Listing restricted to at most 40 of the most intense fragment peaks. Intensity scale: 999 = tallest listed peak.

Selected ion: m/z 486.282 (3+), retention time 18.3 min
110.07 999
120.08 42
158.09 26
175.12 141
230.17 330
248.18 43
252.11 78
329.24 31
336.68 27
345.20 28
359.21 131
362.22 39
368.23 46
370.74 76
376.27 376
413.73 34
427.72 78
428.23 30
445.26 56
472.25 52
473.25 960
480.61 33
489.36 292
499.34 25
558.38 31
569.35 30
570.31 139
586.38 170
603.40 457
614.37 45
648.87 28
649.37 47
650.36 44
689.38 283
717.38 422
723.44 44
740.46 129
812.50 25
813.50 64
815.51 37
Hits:
1. (+229.16)-ENPFHNLK(+229.16), 0.99
Calculated monoisotopic mass: 1455.8240 Da | Bonds covered: 7 of 7 | Protein match: TP53-binding protein 1 (TP53BP1, A0A8V0X611) | Location: 1794-1801 | Protein's organism: Gallus gallus | Precursor neutral mass: 1455.824 Da
Fragment matches: 376.27 (y1+), 489.36 (y2+), 603.40 (y3+), 740.46 (y4+), 370.74 (y4++), 359.21 (b1+), 473.25 (b2+), 570.31 (b3+), 717.38 (b4+), 427.72 (b5++), 586.38 (y3-NH3+), 723.44 (y4-NH3+), 362.22 (y4-NH3++), 445.26 (a2+), 689.38 (a4+), 480.61 (p-NH3+++), 252.11 (internal HN), 110.07 (imm(H)), 120.08 (imm(F)), 230.17 (tag ion)

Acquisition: The biological source of the sample is Gallus gallus. Sample details: strain: specific-pathogen-free chicken; material: bursa of Fabricius; fraction: 5. The proteins were cleaved with trypsin. For these measurements the instrument was Q Exactive Plus and fragmentation was done by HCD.